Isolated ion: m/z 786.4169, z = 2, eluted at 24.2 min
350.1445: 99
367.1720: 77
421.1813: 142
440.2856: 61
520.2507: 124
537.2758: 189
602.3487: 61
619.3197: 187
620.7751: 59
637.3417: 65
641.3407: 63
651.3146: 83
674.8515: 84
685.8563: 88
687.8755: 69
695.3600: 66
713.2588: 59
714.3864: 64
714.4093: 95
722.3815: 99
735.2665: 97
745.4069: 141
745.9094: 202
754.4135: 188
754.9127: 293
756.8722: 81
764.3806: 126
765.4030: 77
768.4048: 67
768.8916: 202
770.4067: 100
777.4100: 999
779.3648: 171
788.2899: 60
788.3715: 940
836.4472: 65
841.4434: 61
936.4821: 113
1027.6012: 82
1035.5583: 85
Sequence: QHTAVVTAIM(+15.99)PLM(+15.99)K 90%
Modifications: oxidation on M10 and oxidation on M13
Chemical formula: C68H118N18O20S2
Monoisotopic mass: 1570.8211 Da
Share of listed intensity explained: 46%
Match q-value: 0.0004
Measured neutral mass: 1570.819 Da
Fragment assignments:
- 651.3146: y5
- 936.4821: y8 +TAI
- 1035.5583: y9 +V
- 722.3815: y13²⁺
- 367.1720: b3 +QHT
- 537.2758: b5 +AV
- 440.2856: y4-CH4SO
- 350.1445: b3-NH3
- 421.1813: b4-NH3
- 520.2507: b5-NH3
- 619.3197: b6-NH3
- 754.4135: precursor-CH4SO²⁺
- 777.4100: precursor-H2O²⁺
- 754.9127: precursor-CH4SO²⁺ iso1

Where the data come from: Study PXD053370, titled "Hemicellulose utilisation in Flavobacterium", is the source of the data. Sample species: Flavobacterium sp. F52. The sample: material: whole cells; medium: minimal A medium with glucose. The digesting enzyme was trypsin. Instrument for these spectra: Orbitrap Fusion.